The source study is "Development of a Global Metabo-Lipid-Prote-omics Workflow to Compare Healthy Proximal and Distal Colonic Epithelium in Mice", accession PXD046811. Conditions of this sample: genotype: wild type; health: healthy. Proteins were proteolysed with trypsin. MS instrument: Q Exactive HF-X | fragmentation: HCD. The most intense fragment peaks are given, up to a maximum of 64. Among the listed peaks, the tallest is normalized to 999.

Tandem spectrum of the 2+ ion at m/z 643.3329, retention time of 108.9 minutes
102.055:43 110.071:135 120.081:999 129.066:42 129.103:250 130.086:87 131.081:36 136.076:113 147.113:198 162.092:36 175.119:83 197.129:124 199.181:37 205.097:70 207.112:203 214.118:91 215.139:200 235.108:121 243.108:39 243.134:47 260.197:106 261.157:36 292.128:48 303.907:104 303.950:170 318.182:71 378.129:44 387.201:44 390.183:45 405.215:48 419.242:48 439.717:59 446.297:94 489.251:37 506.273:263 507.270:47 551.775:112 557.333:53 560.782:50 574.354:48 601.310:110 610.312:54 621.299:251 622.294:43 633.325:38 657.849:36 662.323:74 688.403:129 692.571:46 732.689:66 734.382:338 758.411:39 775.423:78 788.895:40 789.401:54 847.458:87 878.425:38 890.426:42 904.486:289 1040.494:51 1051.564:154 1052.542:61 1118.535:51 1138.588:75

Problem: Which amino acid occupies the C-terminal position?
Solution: Arginine [R].

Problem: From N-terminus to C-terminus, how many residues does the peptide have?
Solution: 11 residues in total.

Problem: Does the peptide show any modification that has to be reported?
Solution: No, nothing to report.

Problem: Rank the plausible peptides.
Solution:
  FSFGLLDSPFR 99%

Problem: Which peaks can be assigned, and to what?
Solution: 120.081 [imm. F], 175.119 [y1], 205.097 [FG internal], 207.112 [a2], 235.108 [b2], 292.128 [SFG internal], 318.182 [FGL internal], 405.215 [SFGL internal], 419.242 [y3], 489.251 [y4-17], 506.273 [y4], 621.299 [y5], 734.382 [y6], 847.458 [y7], 904.486 [y8], 1051.564 [y9], 1138.588 [y10]

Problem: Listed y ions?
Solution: y1, y3, y4, y5, y6, y7, y8, y9 and y10.